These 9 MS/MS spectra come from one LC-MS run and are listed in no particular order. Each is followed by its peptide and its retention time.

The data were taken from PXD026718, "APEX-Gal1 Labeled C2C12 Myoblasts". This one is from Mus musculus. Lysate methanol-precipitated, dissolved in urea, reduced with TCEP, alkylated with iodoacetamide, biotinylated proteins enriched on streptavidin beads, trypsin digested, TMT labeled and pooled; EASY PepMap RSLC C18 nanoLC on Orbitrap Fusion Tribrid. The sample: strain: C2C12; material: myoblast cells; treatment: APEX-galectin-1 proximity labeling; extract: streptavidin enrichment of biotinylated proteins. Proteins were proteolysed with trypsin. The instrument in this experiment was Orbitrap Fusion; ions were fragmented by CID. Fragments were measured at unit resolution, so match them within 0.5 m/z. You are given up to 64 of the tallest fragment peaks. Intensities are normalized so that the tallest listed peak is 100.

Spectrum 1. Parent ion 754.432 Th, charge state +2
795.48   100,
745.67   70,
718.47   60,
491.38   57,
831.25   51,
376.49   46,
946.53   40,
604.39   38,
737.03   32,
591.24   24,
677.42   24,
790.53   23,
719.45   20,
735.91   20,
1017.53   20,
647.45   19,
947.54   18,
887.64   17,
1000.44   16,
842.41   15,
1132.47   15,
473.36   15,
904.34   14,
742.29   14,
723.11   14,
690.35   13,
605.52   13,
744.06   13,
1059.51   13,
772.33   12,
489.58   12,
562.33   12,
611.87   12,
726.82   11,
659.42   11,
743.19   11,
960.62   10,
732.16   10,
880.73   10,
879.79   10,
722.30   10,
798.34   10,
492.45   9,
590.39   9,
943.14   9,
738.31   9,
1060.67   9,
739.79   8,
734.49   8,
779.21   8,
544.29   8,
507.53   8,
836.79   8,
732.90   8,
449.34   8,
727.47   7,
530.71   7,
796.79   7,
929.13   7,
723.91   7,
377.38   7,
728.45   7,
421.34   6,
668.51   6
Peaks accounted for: 376.49 y1+; 491.38 y2+; 604.39 y3+; 718.47 y4+; 831.25 y5+; 946.53 y6+; 1059.51 y7+; 530.71 y7++; 611.87 y8++; 647.45 y9++; 449.34 b4+; 562.33 b5+; 677.42 b6+; 790.53 b7+; 904.34 b8+; 1017.53 b9+; 1132.47 b10+; 544.29 b5-H2O+; 659.42 b6-H2O+; 772.33 b7-H2O+; 1000.44 b9-NH3+; 421.34 a4+; 745.67 precursor-H2O++; 377.38 y1+ 13C; 492.45 y2+ 13C; 605.52 y3+ 13C; 719.45 y4+ 13C; 947.54 y6+ 13C; 1060.67 y7+ 13C
Top hit: LTAYLDLNLDK[+229.1629], probability 99%
Elution time: 137.0 minutes

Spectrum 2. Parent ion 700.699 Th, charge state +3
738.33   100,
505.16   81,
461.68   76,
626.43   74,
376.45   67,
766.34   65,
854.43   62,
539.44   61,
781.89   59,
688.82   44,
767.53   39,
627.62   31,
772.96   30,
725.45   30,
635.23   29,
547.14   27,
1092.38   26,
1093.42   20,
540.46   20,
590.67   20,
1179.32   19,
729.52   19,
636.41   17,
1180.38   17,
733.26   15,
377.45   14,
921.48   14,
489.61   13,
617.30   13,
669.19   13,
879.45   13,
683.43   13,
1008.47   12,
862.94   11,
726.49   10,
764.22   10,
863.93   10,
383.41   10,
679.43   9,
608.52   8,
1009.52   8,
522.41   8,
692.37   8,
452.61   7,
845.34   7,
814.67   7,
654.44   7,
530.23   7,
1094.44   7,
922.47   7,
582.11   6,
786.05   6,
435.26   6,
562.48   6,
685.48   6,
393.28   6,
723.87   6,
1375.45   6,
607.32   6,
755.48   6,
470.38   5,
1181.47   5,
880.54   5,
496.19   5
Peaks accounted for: 376.45 y1+; 539.44 y2+; 626.43 y3+; 725.45 y4+; 921.48 y6+; 461.68 y6++; 1008.47 y7+; 505.16 y7++; 669.19 y10++; 786.05 y12++; 530.23 b5+; 617.30 b6+; 764.22 b7+; 879.45 b8+; 1092.38 b10+; 547.14 b10++; 1179.32 b11+; 590.67 b11++; 688.82 b13++; 738.33 b14++; 862.94 b16++; 522.41 y2-NH3+; 608.52 y3-H2O+; 679.43 b13-H2O++; 377.45 y1+ 13C; 540.46 y2+ 13C; 627.62 y3+ 13C; 726.49 y4+ 13C; 880.54 b8+ 13C; 922.47 y6+ 13C; 1009.52 y7+ 13C; 1093.42 b10+ 13C; 1180.38 b11+ 13C
Top hit: IQSSNSFDNVSPVVSYK[+229.1629], probability 99%
Elution time: 114.0 minutes

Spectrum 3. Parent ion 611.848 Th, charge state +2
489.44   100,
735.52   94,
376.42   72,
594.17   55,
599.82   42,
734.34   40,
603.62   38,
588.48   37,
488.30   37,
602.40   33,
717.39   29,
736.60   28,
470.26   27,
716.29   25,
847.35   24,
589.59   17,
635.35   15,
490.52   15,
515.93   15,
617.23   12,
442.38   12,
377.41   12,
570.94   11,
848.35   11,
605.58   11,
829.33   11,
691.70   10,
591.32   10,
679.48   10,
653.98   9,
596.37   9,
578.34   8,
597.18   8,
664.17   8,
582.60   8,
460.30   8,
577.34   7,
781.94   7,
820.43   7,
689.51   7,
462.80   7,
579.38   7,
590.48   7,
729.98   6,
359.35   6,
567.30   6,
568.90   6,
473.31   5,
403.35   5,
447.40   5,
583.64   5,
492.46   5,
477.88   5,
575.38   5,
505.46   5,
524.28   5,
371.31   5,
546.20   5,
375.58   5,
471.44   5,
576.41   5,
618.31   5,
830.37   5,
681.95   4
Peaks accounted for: 376.42 y1+; 489.44 y2+; 588.48 y3+; 735.52 y4+; 488.30 b5+; 635.35 b6+; 734.34 b7+; 847.35 b8+; 359.35 y1-NH3+; 470.26 b5-H2O+; 617.23 b6-H2O+; 716.29 b7-H2O+; 460.30 a5+; 602.40 precursor-H2O++; 377.41 y1+ 13C; 490.52 y2+ 13C; 589.59 y3+ 13C; 618.31 b6-H2O+ 13C; 736.60 y4+ 13C; 848.35 b8+ 13C
Top hit: ESDGVFVLK[+229.1629], probability 98%
Elution time: 114.8 minutes

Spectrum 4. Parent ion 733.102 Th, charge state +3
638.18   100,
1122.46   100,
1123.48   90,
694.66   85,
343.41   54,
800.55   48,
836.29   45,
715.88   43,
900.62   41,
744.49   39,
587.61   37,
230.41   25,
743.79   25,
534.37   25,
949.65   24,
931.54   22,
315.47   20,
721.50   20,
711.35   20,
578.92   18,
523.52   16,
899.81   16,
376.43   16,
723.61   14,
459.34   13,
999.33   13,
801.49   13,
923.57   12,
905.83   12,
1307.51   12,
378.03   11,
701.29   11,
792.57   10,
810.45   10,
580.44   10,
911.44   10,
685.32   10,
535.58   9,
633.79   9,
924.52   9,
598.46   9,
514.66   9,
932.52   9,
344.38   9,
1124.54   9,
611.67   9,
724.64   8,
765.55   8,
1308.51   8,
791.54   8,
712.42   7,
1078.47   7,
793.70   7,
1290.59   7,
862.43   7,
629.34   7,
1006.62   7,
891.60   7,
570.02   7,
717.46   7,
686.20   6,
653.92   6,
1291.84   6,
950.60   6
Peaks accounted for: 376.43 y1+; 378.03 y4++; 459.34 y5++; 523.52 y6++; 587.61 y7++; 638.18 y8++; 694.66 y9++; 743.79 y10++; 800.55 y11++; 534.37 y11+++; 836.29 y12++; 949.65 y14++; 999.33 y15++; 598.46 b6+; 711.35 b7+; 810.45 b8+; 923.57 b9+; 911.44 b16++; 580.44 b6-H2O+; 1006.62 b10-H2O+; 712.42 b7+ 13C; 924.52 b9+ 13C
Top hit: ISVVQALVLTQQYHQLK[+229.1629], probability 99%
Elution time: 140.2 minutes

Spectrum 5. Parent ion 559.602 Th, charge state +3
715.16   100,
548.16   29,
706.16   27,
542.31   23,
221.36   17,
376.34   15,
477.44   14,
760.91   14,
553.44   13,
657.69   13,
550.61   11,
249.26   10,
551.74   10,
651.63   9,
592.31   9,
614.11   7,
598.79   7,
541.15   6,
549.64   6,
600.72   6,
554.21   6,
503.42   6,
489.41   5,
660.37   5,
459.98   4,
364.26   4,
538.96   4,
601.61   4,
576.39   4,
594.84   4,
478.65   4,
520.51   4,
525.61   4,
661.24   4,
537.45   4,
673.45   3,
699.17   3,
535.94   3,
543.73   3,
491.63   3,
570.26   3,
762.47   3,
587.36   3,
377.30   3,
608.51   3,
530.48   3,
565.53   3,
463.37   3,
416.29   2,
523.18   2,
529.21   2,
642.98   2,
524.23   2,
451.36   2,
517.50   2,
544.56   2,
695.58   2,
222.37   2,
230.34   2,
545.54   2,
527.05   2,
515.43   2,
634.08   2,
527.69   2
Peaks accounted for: 376.34 y1+; 477.44 y2+; 695.58 y4+; 657.69 y9++; 715.16 y10++; 249.26 b2+; 364.26 b3+; 451.36 b4+; 651.63 b11++; 706.16 y10-H2O++; 377.30 y1+ 13C
Top hit: TFDSSC[+57.0215]HFFATK[+229.1629], probability 99%
Elution time: 95.4 minutes

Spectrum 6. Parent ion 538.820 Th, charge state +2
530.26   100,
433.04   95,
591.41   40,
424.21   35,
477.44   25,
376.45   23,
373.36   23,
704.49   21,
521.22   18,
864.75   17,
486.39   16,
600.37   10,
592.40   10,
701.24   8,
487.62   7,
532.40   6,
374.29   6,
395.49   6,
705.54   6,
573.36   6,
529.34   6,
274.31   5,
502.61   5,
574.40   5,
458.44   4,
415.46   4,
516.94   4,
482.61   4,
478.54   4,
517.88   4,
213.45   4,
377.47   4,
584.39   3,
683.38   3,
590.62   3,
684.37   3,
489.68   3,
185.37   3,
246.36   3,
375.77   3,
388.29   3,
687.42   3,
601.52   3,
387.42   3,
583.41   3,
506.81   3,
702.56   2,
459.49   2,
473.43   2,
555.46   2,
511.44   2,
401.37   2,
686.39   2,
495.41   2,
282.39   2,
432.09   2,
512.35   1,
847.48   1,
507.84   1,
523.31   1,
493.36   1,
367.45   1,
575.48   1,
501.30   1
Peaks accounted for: 376.45 y1+; 477.44 y2+; 591.41 y3+; 704.49 y4+; 864.75 y5+; 433.04 y5++; 213.45 b2+; 373.36 b3+; 486.39 b4+; 600.37 b5+; 573.36 y3-H2O+; 583.41 b5-NH3+; 683.38 b6-H2O+; 185.37 a2+; 530.26 precursor-H2O++; 374.29 b3+ 13C; 377.47 y1+ 13C; 478.54 y2+ 13C; 592.40 y3+ 13C; 601.52 b5+ 13C; 705.54 y4+ 13C
Top hit: LVC[+57.0215]LNTK[+229.1629], probability 99%
Elution time: 75.1 minutes

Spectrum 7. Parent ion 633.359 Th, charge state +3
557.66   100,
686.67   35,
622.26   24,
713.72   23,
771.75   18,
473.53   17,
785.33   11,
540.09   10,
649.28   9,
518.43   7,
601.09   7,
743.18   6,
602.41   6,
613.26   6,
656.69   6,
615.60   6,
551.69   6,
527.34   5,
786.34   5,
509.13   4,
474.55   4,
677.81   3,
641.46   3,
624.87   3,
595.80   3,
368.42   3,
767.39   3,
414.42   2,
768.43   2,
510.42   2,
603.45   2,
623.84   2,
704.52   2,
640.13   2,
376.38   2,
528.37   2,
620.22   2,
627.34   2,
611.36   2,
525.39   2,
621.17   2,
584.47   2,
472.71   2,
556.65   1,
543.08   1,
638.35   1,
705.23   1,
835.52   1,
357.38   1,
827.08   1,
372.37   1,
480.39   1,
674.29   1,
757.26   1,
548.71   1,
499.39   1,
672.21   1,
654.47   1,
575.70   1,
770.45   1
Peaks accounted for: 473.53 y2+; 602.41 y3+; 622.26 y7++; 686.67 y8++; 743.18 y9++; 771.75 y10++; 414.42 b4+; 527.34 b5+; 785.33 b7+; 649.28 b10++; 713.72 b11++; 767.39 b7-H2O+; 557.66 y6++ or y11+++; 474.55 y2+ 13C; 528.37 b5+ 13C; 603.45 y3+ 13C; 786.34 b7+ 13C
Top hit: IDQGLEEPGK[+229.1629]EPK[+229.1629], probability 99%
Elution time: 75.9 minutes

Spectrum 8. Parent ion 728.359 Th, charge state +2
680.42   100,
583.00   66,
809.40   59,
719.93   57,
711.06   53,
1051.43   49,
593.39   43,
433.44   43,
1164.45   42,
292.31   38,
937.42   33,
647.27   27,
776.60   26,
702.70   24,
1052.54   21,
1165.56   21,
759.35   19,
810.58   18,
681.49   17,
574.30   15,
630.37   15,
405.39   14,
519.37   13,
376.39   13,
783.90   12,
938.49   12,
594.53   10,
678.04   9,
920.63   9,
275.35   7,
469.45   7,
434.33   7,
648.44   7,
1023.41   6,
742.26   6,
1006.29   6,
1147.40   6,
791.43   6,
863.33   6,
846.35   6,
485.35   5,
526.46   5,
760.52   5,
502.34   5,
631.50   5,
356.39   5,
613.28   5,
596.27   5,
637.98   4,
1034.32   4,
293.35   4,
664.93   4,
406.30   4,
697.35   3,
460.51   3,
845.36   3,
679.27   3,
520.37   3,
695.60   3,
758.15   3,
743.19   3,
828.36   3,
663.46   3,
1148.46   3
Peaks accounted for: 376.39 y1+; 433.44 y2+; 593.39 y3+; 680.42 y4+; 809.40 y5+; 937.42 y6+; 469.45 y6++; 1051.43 y7+; 526.46 y7++; 1164.45 y8+; 583.00 y8++; 292.31 b2+; 519.37 b4+; 647.27 b5+; 776.60 b6+; 863.33 b7+; 1023.41 b8+; 663.46 y4-NH3+; 791.43 y5-H2O+; 920.63 y6-NH3+; 275.35 b2-NH3+; 502.34 b4-NH3+; 630.37 b5-NH3+; 759.35 b6-NH3+; 845.36 b7-H2O+; 846.35 b7-NH3+; 405.39 b3+ or y5++; 434.33 y2+ 13C; 520.37 b4+ 13C; 594.53 y3+ 13C; 631.50 b5-NH3+ 13C; 648.44 b5+ 13C; 681.49 y4+ 13C; 760.52 b6-NH3+ 13C; 810.58 y5+ 13C; 938.49 y6+ 13C; 1052.54 y7+ 13C; 1165.56 y8+ 13C
Top hit: YQLNQESC[+57.0215]GK[+229.1629], probability 99%
Elution time: 64.0 minutes

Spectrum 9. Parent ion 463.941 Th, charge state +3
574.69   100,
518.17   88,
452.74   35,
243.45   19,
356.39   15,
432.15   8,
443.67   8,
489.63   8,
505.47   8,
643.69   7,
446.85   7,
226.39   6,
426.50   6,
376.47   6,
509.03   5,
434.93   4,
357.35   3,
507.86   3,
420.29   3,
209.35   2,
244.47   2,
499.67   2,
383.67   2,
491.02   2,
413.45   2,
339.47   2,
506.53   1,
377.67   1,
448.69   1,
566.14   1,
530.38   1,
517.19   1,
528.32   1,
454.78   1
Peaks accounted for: 376.47 y1+; 505.47 y2+; 432.15 y3++; 489.63 y4++; 518.17 y5++; 574.69 y6++; 243.45 b2+; 356.39 b3+; 507.86 b7++; 357.35 b3+ 13C; 506.53 y2+ 13C
Top hit: NQIGDK[+229.1629]EK[+229.1629], probability 99%
Elution time: 53.4 minutes